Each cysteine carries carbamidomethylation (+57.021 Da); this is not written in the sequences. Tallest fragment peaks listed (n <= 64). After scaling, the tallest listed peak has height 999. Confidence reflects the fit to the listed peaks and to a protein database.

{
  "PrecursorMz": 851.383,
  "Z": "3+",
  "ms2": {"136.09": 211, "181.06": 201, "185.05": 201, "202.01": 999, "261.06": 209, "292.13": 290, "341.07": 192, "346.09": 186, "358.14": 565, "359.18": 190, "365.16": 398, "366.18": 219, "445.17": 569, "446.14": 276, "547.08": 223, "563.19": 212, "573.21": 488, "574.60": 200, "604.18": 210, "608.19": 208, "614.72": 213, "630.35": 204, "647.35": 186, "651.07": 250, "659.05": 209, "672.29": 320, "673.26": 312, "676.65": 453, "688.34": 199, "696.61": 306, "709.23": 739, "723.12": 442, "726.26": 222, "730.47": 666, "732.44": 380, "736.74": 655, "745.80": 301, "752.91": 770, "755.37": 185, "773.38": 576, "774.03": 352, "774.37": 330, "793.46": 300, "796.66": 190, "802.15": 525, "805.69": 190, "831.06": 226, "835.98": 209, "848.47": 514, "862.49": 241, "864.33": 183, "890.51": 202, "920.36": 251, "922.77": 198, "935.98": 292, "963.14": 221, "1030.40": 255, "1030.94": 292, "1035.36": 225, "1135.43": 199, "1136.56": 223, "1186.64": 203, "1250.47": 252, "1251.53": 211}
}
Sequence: SNYQAQTGQSSQDTNFTVQSPNK, carrying a sodium ion in place of a proton (+21.982 Da) at an undetermined site - 90%
Protein match: Vesicle-fusing ATPase (Tery_2337, Q112L7) | Residues: 55-77 | Species: Trichodesmium erythraeum
Ions assigned: 136.09 Imm-Y, 185.05 b2-17, 202.01 b2, 261.06 y2, 358.14 y3, 359.18 y3 M+1, 365.16 b3, 445.17 y4, 547.08 b5-17, 573.21 y5, 672.29 y6, 709.23 b13(2+), 755.37 y7-18, 773.38 y7, 890.51 b16(2+), 920.36 y8, 1030.94 y19(2+), 1135.43 y10

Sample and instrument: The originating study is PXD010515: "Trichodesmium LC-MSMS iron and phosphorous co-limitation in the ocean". This one is from Trichodesmium erythraeum IMS101. Experimental condition: strain: IMS101. For digestion, trypsin was used. Instrument = Orbitrap Fusion. Fragments were measured at unit resolution, so match them within 0.5 m/z.